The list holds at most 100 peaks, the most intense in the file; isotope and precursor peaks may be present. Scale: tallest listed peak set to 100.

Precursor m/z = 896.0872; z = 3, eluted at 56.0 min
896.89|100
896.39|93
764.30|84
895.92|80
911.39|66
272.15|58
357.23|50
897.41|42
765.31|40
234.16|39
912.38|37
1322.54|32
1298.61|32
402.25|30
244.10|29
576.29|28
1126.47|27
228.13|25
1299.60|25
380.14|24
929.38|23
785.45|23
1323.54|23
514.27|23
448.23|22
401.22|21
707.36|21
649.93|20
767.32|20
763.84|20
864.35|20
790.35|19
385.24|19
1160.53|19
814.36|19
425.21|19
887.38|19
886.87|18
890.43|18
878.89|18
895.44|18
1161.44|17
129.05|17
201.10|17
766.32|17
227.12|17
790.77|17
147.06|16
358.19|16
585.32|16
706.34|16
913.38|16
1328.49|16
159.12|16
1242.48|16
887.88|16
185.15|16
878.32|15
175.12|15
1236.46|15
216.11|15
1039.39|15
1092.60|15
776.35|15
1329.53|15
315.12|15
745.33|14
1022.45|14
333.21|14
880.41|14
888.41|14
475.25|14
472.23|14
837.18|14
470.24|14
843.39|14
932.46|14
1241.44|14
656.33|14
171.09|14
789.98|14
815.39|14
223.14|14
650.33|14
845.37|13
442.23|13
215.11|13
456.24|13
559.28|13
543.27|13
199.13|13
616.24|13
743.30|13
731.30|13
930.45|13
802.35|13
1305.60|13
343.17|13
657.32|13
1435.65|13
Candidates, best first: unknown

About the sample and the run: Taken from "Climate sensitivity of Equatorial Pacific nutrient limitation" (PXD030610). The protease used was trypsin. Spectra were acquired on Orbitrap Fusion. MS2 resolution: low (0.5 m/z tolerance).